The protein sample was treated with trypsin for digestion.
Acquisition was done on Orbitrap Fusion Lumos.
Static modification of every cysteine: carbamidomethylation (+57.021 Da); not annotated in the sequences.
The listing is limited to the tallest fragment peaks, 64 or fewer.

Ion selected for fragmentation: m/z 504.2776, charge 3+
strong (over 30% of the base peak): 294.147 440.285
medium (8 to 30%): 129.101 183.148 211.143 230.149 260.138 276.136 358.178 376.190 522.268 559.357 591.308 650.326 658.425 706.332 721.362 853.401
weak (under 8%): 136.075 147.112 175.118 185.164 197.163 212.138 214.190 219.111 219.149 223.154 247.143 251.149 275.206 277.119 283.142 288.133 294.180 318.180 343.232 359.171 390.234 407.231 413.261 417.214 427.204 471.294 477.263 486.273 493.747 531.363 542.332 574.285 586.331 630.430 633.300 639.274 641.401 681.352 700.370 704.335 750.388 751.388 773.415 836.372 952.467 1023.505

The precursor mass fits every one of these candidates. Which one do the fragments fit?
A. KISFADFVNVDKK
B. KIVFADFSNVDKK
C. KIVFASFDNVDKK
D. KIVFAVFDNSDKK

Best fit: D
b and y ions matched in the spectrum: 3 for A, 6 for B, 6 for C and 12 for D.

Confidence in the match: 99%
Fragment annotation: {"y1-H2O": 129.101, "y7": 853.401, "y6": 706.332, "b5": 559.357, "b6": 658.425, "y5": 591.308, "y2": 275.206, "a5": 531.363, "y1": 147.112, "int VFA": 318.180, "y7²⁺": 427.204, "b5-NH3": 542.332, "y3": 390.234, "b4-NH3": 471.294, "a2": 214.190, "y4": 477.263, "a6": 630.430, "b6-NH3": 641.401, "y9": 1023.505, "y8": 952.467, "y7-NH3": 836.372, "y5-NH3": 574.285}